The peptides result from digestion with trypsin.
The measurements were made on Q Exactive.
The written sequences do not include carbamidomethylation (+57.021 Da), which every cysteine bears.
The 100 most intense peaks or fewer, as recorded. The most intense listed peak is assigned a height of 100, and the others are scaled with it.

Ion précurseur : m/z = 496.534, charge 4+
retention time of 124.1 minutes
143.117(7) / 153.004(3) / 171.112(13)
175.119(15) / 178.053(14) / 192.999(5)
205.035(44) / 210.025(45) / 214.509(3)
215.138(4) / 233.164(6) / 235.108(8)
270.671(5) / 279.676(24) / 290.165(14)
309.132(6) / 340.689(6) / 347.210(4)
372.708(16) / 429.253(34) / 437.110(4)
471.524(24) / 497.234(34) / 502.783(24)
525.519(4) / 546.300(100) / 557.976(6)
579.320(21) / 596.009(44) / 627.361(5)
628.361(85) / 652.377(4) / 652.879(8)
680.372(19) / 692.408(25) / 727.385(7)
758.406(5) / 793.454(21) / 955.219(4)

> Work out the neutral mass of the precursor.
Neutral mass = 4 × (m/z − 1.00728) = 1982.107 Da.

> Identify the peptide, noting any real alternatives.
- TPIRPDLVSFIADQVRR (prob. 99%)

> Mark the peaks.
a2+ 171.112; y1+ 175.119; SF internal 235.108; y4++ 279.676; b6++ 340.689; y6++ 372.708; y7++ 429.253; y8++ 502.783; y9++ 546.300; y14+++ 557.976; PIRPD internal 579.320; y11++ 652.377; b6+ 680.372; PIRPDL internal 692.408; y6-NH3+ 727.385; b7+ 793.454

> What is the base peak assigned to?
At m/z 546.300: y9++, corresponding to the last 9 residues (SFIADQVRR), charge 2+.

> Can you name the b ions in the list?
b6 and b7.

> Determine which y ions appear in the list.
y1, y4, y6, y7, y8, y9, y11 and y14.

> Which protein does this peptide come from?
Large ribosomal subunit protein uL4 (rpl-4, O02056), residues 29 to 45.